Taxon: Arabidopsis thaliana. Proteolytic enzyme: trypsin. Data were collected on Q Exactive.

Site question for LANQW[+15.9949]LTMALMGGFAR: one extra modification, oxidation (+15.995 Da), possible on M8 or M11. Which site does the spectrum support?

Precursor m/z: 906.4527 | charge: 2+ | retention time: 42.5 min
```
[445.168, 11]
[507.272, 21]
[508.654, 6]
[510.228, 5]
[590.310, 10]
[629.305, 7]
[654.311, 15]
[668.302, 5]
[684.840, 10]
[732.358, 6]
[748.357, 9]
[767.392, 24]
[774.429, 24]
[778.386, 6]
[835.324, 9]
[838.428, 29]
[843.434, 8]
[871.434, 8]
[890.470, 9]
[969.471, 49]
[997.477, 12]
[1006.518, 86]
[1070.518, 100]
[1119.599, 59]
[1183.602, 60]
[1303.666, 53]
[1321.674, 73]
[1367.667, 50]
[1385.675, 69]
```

What is seen for y6 at 654.311, y7 at 767.392 and y8 at 838.428 fits M11 and does not fit M8. Site: M11. Peptide: LANQW[+15.9949]LTMALM[+15.9949]GGFAR.

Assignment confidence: good
Fragment assignments: 507.27 [y5], 590.31 [y6-CH4SO], 629.31 [b5], 654.31 [y6], 767.39 [y7], 774.43 [y8-CH4SO], 838.43 [y8], 843.43 [b7], 969.47 [y9], 1006.52 [y10-CH4SO], 1070.52 [y10], 1119.60 [y11-CH4SO], 1183.60 [y11], 1321.67 [y12-CH4SO], 1367.67 [y12-H2O], 1385.68 [y12]